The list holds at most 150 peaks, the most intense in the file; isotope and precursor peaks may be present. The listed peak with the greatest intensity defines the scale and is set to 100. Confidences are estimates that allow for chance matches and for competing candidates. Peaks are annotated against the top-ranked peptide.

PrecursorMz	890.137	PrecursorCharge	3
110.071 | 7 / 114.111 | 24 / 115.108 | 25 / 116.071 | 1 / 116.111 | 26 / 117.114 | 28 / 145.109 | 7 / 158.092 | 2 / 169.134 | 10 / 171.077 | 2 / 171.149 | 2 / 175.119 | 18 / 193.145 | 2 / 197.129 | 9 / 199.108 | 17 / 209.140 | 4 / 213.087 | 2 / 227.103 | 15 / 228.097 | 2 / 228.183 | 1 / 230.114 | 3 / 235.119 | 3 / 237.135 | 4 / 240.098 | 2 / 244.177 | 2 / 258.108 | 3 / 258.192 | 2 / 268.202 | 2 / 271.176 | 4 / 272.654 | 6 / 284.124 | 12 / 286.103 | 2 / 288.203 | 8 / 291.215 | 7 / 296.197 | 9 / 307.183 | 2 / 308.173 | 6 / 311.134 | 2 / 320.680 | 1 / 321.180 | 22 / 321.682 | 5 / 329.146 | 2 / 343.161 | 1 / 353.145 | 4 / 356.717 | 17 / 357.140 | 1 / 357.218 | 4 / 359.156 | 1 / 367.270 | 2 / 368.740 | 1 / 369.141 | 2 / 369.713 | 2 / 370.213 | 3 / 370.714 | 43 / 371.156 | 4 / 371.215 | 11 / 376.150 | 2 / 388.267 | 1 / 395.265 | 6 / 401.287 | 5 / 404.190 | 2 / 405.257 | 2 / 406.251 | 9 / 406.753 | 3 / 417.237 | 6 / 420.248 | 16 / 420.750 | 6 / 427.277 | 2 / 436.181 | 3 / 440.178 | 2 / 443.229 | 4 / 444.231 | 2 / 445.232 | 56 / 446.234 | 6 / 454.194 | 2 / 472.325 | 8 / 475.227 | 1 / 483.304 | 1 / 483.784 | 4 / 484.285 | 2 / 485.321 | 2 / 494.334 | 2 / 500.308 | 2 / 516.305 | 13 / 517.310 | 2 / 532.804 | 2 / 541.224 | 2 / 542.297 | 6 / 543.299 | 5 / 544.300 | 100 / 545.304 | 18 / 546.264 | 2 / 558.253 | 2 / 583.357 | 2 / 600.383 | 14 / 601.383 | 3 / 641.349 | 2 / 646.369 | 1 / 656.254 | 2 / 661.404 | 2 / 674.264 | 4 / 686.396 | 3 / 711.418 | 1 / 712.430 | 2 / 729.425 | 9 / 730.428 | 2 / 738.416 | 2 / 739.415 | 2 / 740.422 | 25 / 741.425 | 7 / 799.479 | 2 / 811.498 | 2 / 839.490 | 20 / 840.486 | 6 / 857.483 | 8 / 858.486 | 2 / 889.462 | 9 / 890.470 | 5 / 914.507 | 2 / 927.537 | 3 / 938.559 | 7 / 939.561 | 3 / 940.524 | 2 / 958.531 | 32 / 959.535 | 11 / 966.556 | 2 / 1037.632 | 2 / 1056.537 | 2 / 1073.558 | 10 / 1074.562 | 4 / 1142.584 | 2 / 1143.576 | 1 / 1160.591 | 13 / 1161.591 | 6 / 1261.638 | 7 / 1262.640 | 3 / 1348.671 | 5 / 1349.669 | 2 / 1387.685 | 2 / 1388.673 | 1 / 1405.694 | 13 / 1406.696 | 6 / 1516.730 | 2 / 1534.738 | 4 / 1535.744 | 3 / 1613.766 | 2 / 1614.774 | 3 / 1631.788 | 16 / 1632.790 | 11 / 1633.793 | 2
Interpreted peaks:
y1 +R	175.119
y2 +L	288.203
y3 +I	401.287
y4 +A	472.325
y5 +Q	600.383
y6 +E	729.425
y7 +Q	857.483
y8 +T	958.531
y9 +D	1073.558
y10 +S	1160.591
y11 +T	1261.638
y12 +S	1348.671
y13 +G	1405.694
y14 +E	1534.738
y15 +P	1631.788
b1 +[+144.1021]-Y	308.173
b2 +H	445.232
b3 +V	544.300
b3++	272.654
b4 +P	641.349
b4++	321.180
b5 +V	740.422
b5++	370.714
b6 +V	839.490
b6++	420.248
b7 +V	938.559
b8 +V	1037.632
y1-NH3	158.092
y2-NH3	271.176
y5-NH3	583.357
y6-H2O	711.418
y8-H2O	940.524
y9-NH3	1056.537
y10-H2O	1142.584
y13-H2O	1387.685
y14-H2O	1516.730
y15-H2O	1613.766
y15-NH3	1614.774
a2	417.237
a3	516.305
a5	712.430
a6	811.498
int. VP-CO	169.134
int. VP	197.129
int. PE-CO	199.108
int. HV-CO	209.140
int. PE	227.103
int. TQ	230.114
int. HV	237.135
int. QE-H2O	240.098
int. QE	258.108
int. PEG	284.124
int. VPV	296.197
int. EQA-H2O	311.134
int. EQA	329.146
int. TQE	359.156
int. PEGS	371.156
int. VPVV	395.265
int. PVVVV	494.334
immonium H	110.071
intact tag	145.109
reporter	114.111
reporter	115.108
reporter	116.111
reporter	117.114
b4++ isotope	321.682
b5++ isotope	371.215
b6++ isotope	420.750
b2 isotope	446.234
a3 isotope	517.310
b3 isotope	545.304
y5 isotope	601.383
y6 isotope	730.428
b5 isotope	741.425
b6 isotope	840.486
y7 isotope	858.486
b7 isotope	939.561
y8 isotope	959.535
y9 isotope	1074.562
y10 isotope	1161.591
y11 isotope	1262.640
y12 isotope	1349.669
y13 isotope	1406.696
y14 isotope	1535.744
y15 isotope	1632.790
y15 2nd isotope	1633.793
Sequence: [+144.1021]-YHVPVVVVPEGSTSDTQEQAILR (high)
Modified residues: an iTRAQ 4-plex tag on the N-terminus | Elemental formula: C115[13C]3H190N31[15N]O38 | Bonds covered: 22 of 22 | Protein's organism: Mus musculus | Order not fixed by the main ion series: none

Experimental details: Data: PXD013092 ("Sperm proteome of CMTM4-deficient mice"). The sample was sourced from Mus musculus. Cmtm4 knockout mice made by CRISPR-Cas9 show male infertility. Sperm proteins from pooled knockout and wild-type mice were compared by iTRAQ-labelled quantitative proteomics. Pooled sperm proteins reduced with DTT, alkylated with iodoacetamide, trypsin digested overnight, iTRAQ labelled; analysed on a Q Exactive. The sample: material: sperm; itraq mix: Cmtm4 knockout and wild type. The protein sample was treated with trypsin for digestion. Run on Q Exactive.